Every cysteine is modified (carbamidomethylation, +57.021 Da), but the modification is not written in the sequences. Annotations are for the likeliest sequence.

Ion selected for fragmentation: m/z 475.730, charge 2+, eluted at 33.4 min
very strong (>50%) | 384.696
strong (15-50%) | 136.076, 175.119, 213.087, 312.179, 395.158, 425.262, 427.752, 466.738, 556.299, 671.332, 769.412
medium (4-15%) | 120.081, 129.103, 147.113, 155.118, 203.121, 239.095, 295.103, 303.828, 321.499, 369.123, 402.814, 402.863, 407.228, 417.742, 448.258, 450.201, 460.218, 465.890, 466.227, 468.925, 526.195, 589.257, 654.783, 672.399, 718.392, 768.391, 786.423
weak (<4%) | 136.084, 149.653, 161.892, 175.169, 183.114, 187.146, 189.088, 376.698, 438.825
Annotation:
175.119 y1
213.087 internal PD
312.179 y2
384.696 y6^2
395.158 b4
425.262 y3
526.195 b5
556.299 y4
671.332 y5
768.391 y6
Interpretation: (-17.03)-QAPDMLHR, 99%
Modifications: cyclisation to pyroglutamate on the N-terminus
Chemical formula: C40H63N13O12S
Monoisotopic mass: 949.4440 Da
From protein: Ras GTPase-activating protein-binding protein 1 (G3BP1, Q13283)
Taxon: Homo sapiens
Measured neutral mass: 949.445 Da
Residues the ladder does not order: Q1-A2

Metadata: The specimen is from Homo sapiens. The fragmentation method was HCD.